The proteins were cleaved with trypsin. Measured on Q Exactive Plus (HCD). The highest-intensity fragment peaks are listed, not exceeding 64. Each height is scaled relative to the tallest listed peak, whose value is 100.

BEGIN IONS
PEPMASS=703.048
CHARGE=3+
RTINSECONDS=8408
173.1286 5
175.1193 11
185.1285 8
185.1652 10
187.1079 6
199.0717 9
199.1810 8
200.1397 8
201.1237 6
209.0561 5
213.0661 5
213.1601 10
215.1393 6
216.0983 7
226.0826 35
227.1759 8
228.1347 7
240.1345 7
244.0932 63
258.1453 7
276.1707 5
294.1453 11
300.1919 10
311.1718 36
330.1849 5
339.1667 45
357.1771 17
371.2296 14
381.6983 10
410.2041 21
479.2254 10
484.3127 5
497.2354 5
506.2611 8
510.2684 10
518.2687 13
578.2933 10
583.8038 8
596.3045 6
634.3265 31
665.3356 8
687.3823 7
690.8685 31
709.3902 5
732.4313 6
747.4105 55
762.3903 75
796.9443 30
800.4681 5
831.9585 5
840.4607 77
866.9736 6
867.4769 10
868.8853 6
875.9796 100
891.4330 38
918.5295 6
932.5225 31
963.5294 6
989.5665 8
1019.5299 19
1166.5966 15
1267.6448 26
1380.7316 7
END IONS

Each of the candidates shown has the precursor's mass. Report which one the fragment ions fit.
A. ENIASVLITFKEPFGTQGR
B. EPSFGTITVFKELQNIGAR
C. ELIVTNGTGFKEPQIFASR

The answer is A, ENIASVLITFKEPFGTQGR. Series b and y, matched ions: 21 for A, 1 for B and 3 for C.

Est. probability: 0.99
Peak assignments:
  175.1193 y1
  185.1285 internal-IA
  185.1652 internal-VL-CO
  187.1079 internal-SV
  199.1810 internal-LI-CO
  200.1397 internal-NI-CO
  213.1601 internal-VL
  215.1393 internal-IT
  216.0983 a2
  226.0826 b2-H2O
  227.1759 internal-LI
  228.1347 internal-NI
  240.1345 internal-KE-H2O
  244.0932 b2
  258.1453 internal-KE
  276.1707 internal-FK
  300.1919 internal-SVL
  339.1667 b3-H2O
  357.1771 b3
  371.2296 internal-IASV
  381.6983 y7^2
  410.2041 b4-H2O
  497.2354 b5-H2O
  506.2611 internal-TFKE
  510.2684 y9^2
  518.2687 y5
  583.8038 y10^2
  596.3045 b6-H2O
  634.3265 y11^2
  665.3356 y6
  690.8685 y12^2
  709.3902 b7-H2O
  747.4105 y13^2
  762.3903 y7
  796.9443 y14^2
  840.4607 y15^2
  866.9736 y16-H2O^2
  867.4769 y16-H2O^2 13C
  875.9796 y16^2
  891.4330 y8
  932.5225 y17^2
  1019.5299 y9
  1166.5966 y10
  1267.6448 y11
  1380.7316 y12